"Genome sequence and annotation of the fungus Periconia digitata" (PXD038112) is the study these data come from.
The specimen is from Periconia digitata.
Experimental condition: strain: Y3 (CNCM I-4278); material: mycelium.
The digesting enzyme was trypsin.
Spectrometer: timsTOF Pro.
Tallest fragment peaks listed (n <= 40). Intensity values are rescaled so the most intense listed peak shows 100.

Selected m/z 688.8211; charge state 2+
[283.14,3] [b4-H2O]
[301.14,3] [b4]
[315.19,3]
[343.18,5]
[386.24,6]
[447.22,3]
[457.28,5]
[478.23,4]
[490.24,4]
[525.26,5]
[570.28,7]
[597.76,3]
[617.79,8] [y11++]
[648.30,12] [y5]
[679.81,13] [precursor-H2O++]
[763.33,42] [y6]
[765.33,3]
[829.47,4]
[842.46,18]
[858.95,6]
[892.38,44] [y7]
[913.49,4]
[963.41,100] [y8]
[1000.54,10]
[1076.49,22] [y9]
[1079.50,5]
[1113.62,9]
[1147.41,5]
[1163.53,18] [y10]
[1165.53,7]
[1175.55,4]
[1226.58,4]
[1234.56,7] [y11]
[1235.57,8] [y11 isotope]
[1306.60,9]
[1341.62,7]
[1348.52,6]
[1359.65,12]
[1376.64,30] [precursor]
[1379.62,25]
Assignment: AAASLAEDMDNLR
Confidence in the match: very strong, 99%
Next best: n/a
Modified residues: none | Precursor error: -9.1 ppm | Intensity explained: 63% | Protein match: TATA element modulatory factor 1 TATA binding domain-containing protein (PDIGIT_LOCUS7282, A0A9W4UH64) | Position in protein: 418-430 | Organism: Periconia digitata | Order taken from the database: M9-R13